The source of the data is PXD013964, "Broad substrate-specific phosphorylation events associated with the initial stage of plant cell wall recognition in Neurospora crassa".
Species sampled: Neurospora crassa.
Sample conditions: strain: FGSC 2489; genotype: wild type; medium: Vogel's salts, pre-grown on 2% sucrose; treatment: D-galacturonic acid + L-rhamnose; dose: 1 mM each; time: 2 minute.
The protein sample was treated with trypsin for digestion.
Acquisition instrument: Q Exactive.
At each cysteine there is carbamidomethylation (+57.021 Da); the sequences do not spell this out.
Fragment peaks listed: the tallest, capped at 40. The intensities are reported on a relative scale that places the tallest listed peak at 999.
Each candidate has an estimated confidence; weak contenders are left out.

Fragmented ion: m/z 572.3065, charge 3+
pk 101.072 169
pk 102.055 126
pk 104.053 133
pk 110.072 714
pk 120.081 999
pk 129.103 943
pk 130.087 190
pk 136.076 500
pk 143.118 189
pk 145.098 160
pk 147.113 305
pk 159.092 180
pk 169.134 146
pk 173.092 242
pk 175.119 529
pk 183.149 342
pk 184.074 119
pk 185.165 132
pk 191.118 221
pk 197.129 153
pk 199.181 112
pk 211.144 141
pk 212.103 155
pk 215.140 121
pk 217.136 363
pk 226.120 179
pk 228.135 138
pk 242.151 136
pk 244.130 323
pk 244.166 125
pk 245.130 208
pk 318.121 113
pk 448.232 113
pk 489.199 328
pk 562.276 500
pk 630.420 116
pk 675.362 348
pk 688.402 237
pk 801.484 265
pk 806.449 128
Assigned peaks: 175.119 (y(1)), 448.232 (y(3)), 562.276 (y(4)), 675.362 (y(5)), 318.121 (y(2)-NH3), 489.199 (PFED internal), 102.055 (Imm-E), 120.081 (Imm-F)
Potential peptides: {"KIPFEDPNVLNLCR": 0.90}
PTMs: only the fixed ones | Matched intensity: 29% | Backbone bonds with an ion: 4 of 13 | Protein's organism: Neurospora crassa | Measured neutral mass: 1713.898 Da | Residues whose order the peaks leave open: K1-V9, L12-C13